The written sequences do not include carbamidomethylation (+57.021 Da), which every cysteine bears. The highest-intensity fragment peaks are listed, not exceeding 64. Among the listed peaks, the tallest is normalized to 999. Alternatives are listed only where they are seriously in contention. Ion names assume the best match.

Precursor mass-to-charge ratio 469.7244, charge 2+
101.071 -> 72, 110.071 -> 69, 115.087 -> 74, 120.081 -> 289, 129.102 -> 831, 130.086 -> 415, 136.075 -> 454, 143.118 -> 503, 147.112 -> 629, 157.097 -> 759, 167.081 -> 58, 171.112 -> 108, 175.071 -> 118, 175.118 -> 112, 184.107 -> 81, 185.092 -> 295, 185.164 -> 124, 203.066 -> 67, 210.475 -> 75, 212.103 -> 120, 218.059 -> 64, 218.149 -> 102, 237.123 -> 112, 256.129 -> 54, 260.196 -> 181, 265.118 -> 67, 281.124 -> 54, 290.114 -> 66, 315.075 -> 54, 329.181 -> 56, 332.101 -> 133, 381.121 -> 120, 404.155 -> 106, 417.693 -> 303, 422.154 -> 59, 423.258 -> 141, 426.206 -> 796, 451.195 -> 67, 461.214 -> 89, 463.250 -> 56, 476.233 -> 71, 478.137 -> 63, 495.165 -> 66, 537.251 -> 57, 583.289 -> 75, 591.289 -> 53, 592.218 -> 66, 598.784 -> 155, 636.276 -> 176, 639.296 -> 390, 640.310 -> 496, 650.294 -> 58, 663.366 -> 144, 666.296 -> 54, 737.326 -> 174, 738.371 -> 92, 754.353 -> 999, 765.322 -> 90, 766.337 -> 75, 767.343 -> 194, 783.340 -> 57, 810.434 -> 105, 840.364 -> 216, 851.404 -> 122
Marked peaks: 147.11 y1 +K; 260.20 y2 +L; 423.26 y3 +Y; 583.29 y4 +C; 640.31 y5 +G; 754.35 y6 +N; 851.40 y7 +P; 426.21 y7^2; 185.09 b2 +SP; 129.10 y1-H2O; 130.09 y1-NH3; 737.33 y6-NH3; 417.69 y7-NH3^2; 167.08 b2-H2O; 281.12 b3-H2O; 157.10 a2; 461.21 precursor-NH3^2; 184.11 int(PN-CO); 212.10 int(PN); 218.06 int(GC); 332.10 int(NGC); 381.12 int(GCY); 495.17 int(NGCY); 592.22 int(PNGCY); 136.08 imm Y
Best hit: SPNGCYLK (very high)
Formula: C40H63N11O13S
Matched intensity: 63%
Residues whose order the peaks leave open: none
Probable co-eluting peptide: VGFGQCSGK, charge 2, m/z 470.22; its peaks: 451.20 y4; 636.28 y6; 783.34 y7; 840.36 y8

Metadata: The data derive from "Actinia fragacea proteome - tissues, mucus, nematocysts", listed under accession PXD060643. Source organism: Actinia fragacea. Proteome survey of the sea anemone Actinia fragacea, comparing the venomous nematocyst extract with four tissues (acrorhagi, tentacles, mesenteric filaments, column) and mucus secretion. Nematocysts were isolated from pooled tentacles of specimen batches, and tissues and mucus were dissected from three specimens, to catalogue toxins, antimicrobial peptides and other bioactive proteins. Cleaved with trypsin. Acquisition was done on Q Exactive HF.